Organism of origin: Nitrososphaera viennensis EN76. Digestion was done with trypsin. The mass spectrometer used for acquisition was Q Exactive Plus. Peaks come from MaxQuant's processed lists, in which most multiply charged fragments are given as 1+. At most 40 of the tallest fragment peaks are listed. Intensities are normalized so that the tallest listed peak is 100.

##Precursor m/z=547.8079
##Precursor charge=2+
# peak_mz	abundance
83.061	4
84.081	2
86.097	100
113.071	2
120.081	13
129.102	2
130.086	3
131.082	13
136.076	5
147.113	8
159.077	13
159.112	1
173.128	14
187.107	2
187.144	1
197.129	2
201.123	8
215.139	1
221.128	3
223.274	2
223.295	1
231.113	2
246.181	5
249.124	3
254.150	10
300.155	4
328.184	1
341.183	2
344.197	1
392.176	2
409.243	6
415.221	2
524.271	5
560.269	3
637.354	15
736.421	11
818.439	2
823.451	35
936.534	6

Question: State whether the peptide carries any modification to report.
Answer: No modifications to list.

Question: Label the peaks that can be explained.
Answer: 147.113 [y1], 246.181 [y2], 409.243 [y3], 524.271 [y4], 637.354 [y5], 736.421 [y6], 823.451 [y7], 936.534 [y8], 159.077 [b2], 129.102 [y1-H2O], 130.086 [y1-NH3], 254.150 [b3-H2O], 341.183 [b4-H2O], 131.082 [a2], 159.112 [internal-SV-CO], 173.128 [internal-SL-CO], 187.107 [internal-SV], 201.123 [internal-SL], 328.184 [internal-VLD], 415.221 [internal-SVLD], 84.081 [immonium K-NH3], 86.097 [immonium L/I], 136.076 [immonium Y]

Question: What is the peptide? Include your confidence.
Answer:
1) ASLSVLDYVK, 99%

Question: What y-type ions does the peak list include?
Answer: y1, y2, y3, y4, y5, y6, y7 and y8.